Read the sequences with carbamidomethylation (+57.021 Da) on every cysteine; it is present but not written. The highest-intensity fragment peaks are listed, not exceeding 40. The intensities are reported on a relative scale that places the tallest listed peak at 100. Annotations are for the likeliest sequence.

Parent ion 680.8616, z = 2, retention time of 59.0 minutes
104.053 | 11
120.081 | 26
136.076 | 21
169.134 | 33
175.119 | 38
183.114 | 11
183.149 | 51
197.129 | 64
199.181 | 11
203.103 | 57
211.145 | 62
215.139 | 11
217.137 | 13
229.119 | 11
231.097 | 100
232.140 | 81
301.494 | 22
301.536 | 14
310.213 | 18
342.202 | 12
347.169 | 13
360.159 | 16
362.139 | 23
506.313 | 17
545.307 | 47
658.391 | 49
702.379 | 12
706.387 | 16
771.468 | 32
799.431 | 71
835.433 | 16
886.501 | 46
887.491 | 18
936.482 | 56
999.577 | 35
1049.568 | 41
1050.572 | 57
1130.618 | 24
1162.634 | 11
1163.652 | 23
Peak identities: 104.053 [imm. M], 175.119 [y1], 203.103 [a2], 229.119 [int. LD], 231.097 [b2], 232.140 [y2], 342.202 [int. LDL], 347.169 [y3], 360.159 [int. MLD], 362.139 [b3], 545.307 [y5], 658.391 [y6], 771.468 [y7], 886.501 [y8], 999.577 [y9], 1130.618 [y10]
Best hit: TEMLDLIVVDGR, 0.99
Modified residues: none; Molecular formula: C58H101N15O20S; Mass error: +1.4 ppm; Explained intensity: 46%; Backbone bonds with an ion: 9 of 11; Observed mass: 1359.709 Da
Probable co-eluting peptide: VPIITEAEFLAR/2 at m/z 679.89, with 197.129 [b2], 310.213 [b3], 506.313 [y4], 706.387 [y6], 835.433 [y7], 936.482 [y8], 1049.568 [y9]

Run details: The sample was sourced from Streptomyces peucetius subsp. caesius. The proteins had been digested by trypsin. The spectra come from Q Exactive HF, and fragmentation was by HCD.